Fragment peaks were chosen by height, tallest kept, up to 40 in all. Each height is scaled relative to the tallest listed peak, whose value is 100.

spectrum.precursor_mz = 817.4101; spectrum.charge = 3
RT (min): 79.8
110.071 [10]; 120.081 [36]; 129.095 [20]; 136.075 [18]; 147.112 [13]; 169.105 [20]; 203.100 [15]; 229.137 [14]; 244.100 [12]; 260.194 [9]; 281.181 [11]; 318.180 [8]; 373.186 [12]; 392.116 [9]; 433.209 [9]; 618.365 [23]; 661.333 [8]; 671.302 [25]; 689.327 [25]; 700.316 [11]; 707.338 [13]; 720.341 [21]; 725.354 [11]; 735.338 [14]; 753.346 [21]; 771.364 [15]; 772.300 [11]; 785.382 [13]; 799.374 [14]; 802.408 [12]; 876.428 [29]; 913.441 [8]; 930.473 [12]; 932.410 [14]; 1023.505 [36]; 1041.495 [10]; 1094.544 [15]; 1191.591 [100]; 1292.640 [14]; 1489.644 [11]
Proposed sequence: QDFLNALQEVTPAFGVSEEDLK
Confidence: 99%
PTMs: none
Molecular formula: C109H168N26O38
Monoisotopic mass: 2449.2013 Da
Error: +2.9 ppm
Bond coverage: 11 of 21
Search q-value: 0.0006
Precursor neutral mass: 2449.208 Da
Assignments: imm F = 120.081, y1 = 147.112, y2 = 260.194, PAFG internal = 373.186, a6 = 661.333, b6-H2O = 671.302, b6 = 689.327, y6 = 720.341, b7-NH3 = 785.382, b7 = 802.408, y8 = 876.428, b8-NH3 = 913.441, b8 = 930.473, y9 = 1023.505, b9-H2O = 1041.495, y10 = 1094.544, y11 = 1191.591, y12 = 1292.640

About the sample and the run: Digestion: trypsin.